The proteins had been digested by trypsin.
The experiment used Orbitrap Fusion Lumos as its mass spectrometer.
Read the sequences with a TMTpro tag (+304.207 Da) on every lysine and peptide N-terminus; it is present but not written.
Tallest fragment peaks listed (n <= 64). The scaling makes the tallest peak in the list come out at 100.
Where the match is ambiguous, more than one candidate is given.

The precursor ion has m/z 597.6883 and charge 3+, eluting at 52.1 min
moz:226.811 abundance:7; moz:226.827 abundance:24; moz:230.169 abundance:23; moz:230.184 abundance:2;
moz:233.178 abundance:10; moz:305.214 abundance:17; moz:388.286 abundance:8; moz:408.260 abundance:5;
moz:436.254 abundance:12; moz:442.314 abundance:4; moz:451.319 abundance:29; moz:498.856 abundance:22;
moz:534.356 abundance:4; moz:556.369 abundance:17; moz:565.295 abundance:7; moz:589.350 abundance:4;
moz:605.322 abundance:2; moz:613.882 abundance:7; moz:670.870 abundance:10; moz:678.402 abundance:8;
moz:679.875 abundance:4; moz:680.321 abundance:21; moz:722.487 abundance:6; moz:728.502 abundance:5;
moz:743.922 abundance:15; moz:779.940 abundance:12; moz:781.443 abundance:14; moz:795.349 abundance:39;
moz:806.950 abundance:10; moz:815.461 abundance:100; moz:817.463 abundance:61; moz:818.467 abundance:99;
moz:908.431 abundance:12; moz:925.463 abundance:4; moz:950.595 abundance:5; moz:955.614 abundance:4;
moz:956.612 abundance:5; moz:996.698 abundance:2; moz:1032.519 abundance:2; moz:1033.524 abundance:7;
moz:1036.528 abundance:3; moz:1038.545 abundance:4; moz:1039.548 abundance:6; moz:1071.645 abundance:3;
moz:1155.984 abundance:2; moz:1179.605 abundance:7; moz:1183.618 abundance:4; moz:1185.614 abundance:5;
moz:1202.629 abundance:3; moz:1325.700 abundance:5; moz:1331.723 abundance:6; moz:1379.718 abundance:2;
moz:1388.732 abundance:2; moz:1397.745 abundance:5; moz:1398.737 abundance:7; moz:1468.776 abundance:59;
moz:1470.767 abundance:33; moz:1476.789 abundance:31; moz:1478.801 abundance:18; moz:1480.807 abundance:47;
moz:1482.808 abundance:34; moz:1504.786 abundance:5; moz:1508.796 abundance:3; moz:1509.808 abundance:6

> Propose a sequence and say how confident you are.
MEDDIKK
Certainty: 0.99
Not ruled out: nothing close

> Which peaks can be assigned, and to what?
m/z 451.32: y(1)
m/z 442.31: y(2)++
m/z 996.70: y(3)
m/z 498.86: y(3)++
m/z 556.37: y(4)++
m/z 613.88: y(5)++
m/z 678.40: y(6)++
m/z 436.25: b(1)
m/z 565.30: b(2)
m/z 680.32: b(3)
m/z 795.35: b(4)
m/z 908.43: b(5)
m/z 670.87: b(6)++
m/z 408.26: a(1)
m/z 305.21: whole tag

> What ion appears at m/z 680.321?
mz=680.321; ion=b(3); description=the first 3 residues (MED), charge 1+

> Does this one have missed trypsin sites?
Cleavage did not occur after K6; the total is 1.